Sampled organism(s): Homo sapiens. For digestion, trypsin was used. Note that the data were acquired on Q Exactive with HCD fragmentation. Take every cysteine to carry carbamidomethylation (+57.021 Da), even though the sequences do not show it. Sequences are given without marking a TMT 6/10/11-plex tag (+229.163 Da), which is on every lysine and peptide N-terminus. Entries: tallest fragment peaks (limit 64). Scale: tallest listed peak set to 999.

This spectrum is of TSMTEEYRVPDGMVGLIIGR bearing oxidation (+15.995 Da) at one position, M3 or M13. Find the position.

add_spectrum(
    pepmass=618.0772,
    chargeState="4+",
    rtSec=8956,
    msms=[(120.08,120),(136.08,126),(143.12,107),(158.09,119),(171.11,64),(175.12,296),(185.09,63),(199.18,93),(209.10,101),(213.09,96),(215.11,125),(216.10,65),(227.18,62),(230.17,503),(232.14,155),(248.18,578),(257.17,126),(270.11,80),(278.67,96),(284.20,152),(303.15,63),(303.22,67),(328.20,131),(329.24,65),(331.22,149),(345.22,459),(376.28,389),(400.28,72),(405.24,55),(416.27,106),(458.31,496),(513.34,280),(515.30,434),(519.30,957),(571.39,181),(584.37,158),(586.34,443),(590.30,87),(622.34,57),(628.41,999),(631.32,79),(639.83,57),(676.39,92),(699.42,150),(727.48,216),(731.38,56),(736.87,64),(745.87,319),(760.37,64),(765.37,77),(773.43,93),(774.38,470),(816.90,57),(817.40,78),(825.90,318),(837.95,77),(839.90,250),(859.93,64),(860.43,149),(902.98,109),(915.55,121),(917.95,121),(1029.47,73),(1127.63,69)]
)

The peptide is TSM[Oxidation]TEEYRVPDGMVGLIIGR, with the modification on M3. Checked against y14(2+) at 773.43, y15(2+) at 837.95 and y9 at 915.55: M3 fits, no fit for M13.

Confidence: probable
Marked peaks: 136.08 -> imm. Y, 158.09 -> y1-NH3, 175.12 -> y1, 215.11 -> y2-NH3, 230.17 -> whole tag, 232.14 -> y2, 270.11 -> int. PDG, 284.20 -> int. GLI, 303.22 -> a1, 328.20 -> y3-NH3, 331.22 -> b1, 345.22 -> y3, 458.31 -> y4, 571.39 -> y5, 628.41 -> y6, 727.48 -> y7, 731.38 -> b5-CH4SO, 773.43 -> y14(2+), 837.95 -> y15(2+), 860.43 -> b6-CH4SO, 915.55 -> y9, 1127.63 -> y11